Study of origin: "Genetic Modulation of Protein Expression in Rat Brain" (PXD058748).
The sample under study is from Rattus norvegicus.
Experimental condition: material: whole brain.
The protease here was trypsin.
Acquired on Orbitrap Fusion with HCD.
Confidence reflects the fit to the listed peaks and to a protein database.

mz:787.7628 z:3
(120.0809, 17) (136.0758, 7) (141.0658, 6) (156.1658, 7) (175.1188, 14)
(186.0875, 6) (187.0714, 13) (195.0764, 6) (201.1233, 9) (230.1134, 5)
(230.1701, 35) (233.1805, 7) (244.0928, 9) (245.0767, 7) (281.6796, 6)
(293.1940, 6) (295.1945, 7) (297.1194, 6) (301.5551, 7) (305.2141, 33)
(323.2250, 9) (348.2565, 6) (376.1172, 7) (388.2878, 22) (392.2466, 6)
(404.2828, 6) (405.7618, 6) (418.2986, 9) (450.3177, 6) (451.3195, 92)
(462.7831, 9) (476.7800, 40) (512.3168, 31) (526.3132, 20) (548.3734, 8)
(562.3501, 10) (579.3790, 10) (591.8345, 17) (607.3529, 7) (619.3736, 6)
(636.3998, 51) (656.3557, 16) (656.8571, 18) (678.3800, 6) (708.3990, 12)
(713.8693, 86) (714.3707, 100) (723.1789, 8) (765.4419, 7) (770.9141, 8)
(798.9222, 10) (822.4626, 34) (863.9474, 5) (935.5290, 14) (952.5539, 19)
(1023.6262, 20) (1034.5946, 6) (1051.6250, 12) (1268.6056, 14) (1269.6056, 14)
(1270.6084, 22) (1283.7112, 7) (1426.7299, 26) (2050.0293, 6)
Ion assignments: 136.0758 imm Y; 186.0875 int(GQ); 187.0714 int(GE); 244.0928 int(GEG); 245.0767 int(ED); 281.6796 y2-NH3++; 305.2141 tag ion; 376.1172 int(MED); 451.3195 y1+; 476.7800 b5++; 526.3132 b6++; 562.3501 y2-NH3+; 579.3790 y2+; 591.8345 b7++; 607.3529 b2-NH3+; 619.3736 y3-NH3+; 636.3998 y3+; 656.3557 b8++; 656.8571 b8++ isotope; 708.3990 b3-NH3+; 713.8693 b9++; 714.3707 b9++ isotope; 765.4419 y4+; 798.9222 b11++; 822.4626 y5+; 935.5290 b5-NH3+; 952.5539 b5+; 1023.6262 a6+; 1034.5946 b6-NH3+; 1051.6250 b6+; 1426.7299 b9+
Candidate peptides:
- [+304.2071]-RYTLNVMEDLGEGQK[+304.2071] (0.99)
PTMs: a TMTpro tag on the N-terminus and a TMTpro tag on K15
Calculated monoisotopic mass: 2360.2655 Da
Explained intensity: 68%
Bonds covered: 10 of 14
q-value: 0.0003
Species: Rattus norvegicus
Stretches of unproven order: R1-N5